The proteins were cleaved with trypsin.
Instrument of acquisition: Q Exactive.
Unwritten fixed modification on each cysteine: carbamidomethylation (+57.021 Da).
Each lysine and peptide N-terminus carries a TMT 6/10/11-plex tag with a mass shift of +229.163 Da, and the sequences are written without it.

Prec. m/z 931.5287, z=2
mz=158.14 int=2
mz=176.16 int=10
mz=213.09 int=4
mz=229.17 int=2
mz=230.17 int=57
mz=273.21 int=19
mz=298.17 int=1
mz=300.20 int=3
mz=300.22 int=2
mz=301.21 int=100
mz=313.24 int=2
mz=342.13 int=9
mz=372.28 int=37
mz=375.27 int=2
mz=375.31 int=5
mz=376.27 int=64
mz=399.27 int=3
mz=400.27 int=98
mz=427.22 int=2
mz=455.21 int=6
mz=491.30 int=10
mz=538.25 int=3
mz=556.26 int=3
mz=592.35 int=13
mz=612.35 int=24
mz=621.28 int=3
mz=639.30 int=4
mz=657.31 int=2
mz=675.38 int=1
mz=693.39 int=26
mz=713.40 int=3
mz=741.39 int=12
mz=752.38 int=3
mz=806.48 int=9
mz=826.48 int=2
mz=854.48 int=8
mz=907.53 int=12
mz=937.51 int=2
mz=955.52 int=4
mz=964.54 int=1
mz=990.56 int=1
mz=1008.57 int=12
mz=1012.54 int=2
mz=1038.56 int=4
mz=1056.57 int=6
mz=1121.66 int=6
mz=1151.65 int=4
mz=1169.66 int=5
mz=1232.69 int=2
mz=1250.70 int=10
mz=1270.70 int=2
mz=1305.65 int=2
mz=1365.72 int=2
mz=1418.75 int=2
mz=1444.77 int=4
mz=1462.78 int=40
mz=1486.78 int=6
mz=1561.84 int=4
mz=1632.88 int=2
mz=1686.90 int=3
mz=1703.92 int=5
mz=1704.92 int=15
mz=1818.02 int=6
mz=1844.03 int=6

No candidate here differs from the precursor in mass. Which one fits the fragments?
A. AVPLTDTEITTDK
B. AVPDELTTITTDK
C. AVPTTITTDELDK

Option B. Matched fragment ions of the b and y series: 15 for A, 22 for B and 8 for C.

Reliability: very high
Peaks accounted for:
y1 376.27
y2 491.30
y3 592.35
y4 693.39
y5 806.48
y6 907.53
y7 1008.57
y8 1121.66
y9 1250.70
y10 1365.72
y11 1462.78
y12 1561.84
b1 301.21
b2 400.27
b4 612.35
b5 741.39
b6 854.48
b7 955.52
b8 1056.57
b9 1169.66
b10 1270.70
b12 1486.78
y4-H2O 675.38
y7-H2O 990.56
y9-H2O 1232.69
y11-H2O 1444.77
b7-H2O 937.51
b8-H2O 1038.56
b9-H2O 1151.65
a1 273.21
a2 372.28
a5 713.40
a6 826.48
int PD 213.09
int PDE 342.13
int PDEL 455.21
int PDELT 556.26
int PDELTT 657.31
tag ion 230.17